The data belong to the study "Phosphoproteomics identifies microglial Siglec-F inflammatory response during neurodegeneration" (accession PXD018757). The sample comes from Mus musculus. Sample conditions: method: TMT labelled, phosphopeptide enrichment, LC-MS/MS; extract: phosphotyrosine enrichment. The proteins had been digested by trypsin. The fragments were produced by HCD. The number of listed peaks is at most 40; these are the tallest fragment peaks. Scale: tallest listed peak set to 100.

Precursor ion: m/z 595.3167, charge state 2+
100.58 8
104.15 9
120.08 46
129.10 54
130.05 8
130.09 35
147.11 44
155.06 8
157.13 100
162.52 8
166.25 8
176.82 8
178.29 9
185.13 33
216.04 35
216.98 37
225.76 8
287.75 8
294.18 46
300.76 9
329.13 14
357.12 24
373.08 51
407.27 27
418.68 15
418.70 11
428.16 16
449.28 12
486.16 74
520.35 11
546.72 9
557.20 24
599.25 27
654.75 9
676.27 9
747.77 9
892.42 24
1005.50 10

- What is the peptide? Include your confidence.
  IAIY[+79.9663]ELLFK 99%

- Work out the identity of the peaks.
  y1 = 147.11, y2 = 294.18, y3 = 407.27, y4 = 520.35, y6 = 892.42, y7 = 1005.50, b2 = 185.13, y1-H2O = 129.10, y1-NH3 = 130.09, a2 = 157.13, IY[+79.9663]-CO internal = 329.13, IY[+79.9663] internal = 357.12, Y[+79.9663]E internal = 373.08, AIY[+79.9663] internal = 428.16, IY[+79.9663]E internal = 486.16, AIY[+79.9663]E internal = 557.20, IY[+79.9663]EL internal = 599.25, imm(F) = 120.08, imm(Y(ph)) = 216.04

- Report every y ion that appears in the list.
  y1, y2, y3, y4, y6 and y7.

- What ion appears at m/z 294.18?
  That peak, m/z 294.18, is y2: the last 2 residues (FK), charge 1+.